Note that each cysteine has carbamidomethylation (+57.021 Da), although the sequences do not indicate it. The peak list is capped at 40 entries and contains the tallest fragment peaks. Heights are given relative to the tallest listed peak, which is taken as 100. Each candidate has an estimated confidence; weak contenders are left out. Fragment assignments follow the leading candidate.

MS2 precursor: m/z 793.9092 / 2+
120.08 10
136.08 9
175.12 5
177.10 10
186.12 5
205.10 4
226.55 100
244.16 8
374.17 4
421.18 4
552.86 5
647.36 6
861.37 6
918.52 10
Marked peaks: y2 244.16 | y8 918.52 | b2 205.10 | b4 421.18 | a2 177.10 | immonium F 120.08 | immonium Y 136.08
Proposed sequence: GFDTFTPISTYIPK - 90%
Protein match: Fumarylacetoacetase-like C-terminal domain-containing protein (FOMPIDRAFT_1038726, S8EZ30)

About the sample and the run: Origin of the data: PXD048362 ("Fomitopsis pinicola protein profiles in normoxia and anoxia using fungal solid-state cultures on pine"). The sample originates from Fomitopsis pinicola. Proteins were subjected to digestion with trypsin. Which instrument? Orbitrap Exploris 480.